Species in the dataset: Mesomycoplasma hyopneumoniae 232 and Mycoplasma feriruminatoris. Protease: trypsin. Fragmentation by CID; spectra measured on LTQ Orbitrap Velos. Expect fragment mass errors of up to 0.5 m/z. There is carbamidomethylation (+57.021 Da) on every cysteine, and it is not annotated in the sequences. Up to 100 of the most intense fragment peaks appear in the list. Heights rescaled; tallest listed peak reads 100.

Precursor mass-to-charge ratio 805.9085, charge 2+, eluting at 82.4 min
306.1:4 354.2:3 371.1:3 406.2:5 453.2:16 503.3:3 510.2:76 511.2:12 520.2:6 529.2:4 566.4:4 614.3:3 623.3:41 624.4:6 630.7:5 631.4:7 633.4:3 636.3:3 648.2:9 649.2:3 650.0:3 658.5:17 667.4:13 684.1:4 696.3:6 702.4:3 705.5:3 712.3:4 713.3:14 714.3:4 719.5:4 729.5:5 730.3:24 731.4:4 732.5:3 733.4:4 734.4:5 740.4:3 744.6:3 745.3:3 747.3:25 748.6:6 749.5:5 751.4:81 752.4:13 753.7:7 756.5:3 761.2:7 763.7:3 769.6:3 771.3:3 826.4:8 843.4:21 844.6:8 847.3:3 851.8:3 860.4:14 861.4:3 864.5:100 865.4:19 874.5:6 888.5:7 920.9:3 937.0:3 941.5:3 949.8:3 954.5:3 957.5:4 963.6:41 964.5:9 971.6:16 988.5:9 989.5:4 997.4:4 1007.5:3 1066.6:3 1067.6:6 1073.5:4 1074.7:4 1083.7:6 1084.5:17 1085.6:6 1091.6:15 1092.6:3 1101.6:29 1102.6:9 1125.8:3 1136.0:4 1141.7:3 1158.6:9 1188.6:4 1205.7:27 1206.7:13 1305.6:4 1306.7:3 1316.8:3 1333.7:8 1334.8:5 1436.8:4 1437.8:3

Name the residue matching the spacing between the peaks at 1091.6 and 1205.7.
Between the peaks lies a gap of 114.1, matching asparagine (N), for which the residue mass is 114.0.

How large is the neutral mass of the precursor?
Neutral mass = 2 × (m/z − 1.00728) = 1609.802 Da.

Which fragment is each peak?
y(2) +MR 306.1, y(3) +F 453.2, y(4) +G 510.2, y(5) +I 623.3, y(6) +Q 751.4, y(7) +I 864.5, y(8) +V 963.6, y(9) +Q 1091.6, y(10) +N 1205.7, y(11) +Q 1333.7, y(11)²⁺ 667.4, b(3) +NYQ 406.2, b(4) +N 520.2, b(5) +Q 648.2, b(6) +V 747.3, b(7) +I 860.4, b(8) +Q 988.5, b(9) +I 1101.6, b(10) +G 1158.6, b(11) +F 1305.6, b(12) +M 1436.8, y(6)-NH3 734.4, y(10)-NH3 1188.6, b(6)-NH3 730.3, b(7)-NH3 843.4, b(9)-NH3 1084.5, y(4) M+1 511.2, y(5) M+1 624.4, b(5) M+1 649.2, b(6)-NH3 M+1 731.4, y(6) M+1 752.4, b(7) M+1 861.4, y(7) M+1 865.4, y(8) M+1 964.5, b(8) M+1 989.5, b(9)-NH3 M+1 1085.6, y(9) M+1 1092.6, b(9) M+1 1102.6, y(10) M+1 1206.7, b(11) M+1 1306.7, y(11) M+1 1334.8, b(12) M+1 1437.8

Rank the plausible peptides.
NYQNQVIQIGFMR (0.99)

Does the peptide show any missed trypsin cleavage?
No, none.

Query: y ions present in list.
y2, y3, y4, y5, y6, y7, y8, y9, y10 and y11.

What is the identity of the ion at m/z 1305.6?
The peak at m/z 1305.6 is b(11): the first 11 residues (NYQNQVIQIGF), charge 1+.

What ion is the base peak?
What appears at m/z 864.5 is y(7), namely the last 7 residues (IQIGFMR), charge 1+.